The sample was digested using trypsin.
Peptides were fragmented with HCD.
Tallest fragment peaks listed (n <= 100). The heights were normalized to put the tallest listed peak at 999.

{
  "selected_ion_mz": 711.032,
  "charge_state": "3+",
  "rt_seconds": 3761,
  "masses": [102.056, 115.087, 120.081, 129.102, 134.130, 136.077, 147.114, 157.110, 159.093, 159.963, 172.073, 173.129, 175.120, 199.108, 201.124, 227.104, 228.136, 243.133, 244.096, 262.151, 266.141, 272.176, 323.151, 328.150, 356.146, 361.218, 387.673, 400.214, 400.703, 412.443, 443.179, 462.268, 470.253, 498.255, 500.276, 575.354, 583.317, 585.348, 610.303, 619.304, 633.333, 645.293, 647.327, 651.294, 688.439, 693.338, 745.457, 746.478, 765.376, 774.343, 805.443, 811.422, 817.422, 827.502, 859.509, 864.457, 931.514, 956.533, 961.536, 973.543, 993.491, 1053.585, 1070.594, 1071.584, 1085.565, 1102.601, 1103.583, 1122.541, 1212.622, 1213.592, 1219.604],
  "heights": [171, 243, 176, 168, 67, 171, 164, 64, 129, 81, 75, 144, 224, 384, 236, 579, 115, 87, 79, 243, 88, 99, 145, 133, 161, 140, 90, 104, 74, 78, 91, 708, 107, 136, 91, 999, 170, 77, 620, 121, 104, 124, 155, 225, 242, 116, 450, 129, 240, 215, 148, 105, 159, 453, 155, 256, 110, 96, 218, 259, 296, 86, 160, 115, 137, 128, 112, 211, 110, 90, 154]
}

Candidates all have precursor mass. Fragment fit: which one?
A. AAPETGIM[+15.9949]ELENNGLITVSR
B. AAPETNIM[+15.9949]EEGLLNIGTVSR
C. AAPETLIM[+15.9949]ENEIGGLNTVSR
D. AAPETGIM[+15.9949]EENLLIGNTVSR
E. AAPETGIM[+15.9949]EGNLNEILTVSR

Chosen: A (AAPETGIM[+15.9949]ELENNGLITVSR).

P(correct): 0.99
Identified fragments: 102.056 (Imm-E), 115.087 (a2), 157.110 (y1-H2O), 175.120 (y1), 262.151 (y2), 328.150 (internal PET), 361.218 (y3), 462.268 (y4), 498.255 (internal PETGI), 575.354 (y5), 645.293 (internal PETGIM[+15.9949]), 688.439 (y6), 745.457 (y7), 859.509 (y8), 956.533 (y9-NH3), 973.543 (y9), 1085.565 (y10-NH3), 1102.601 (y10)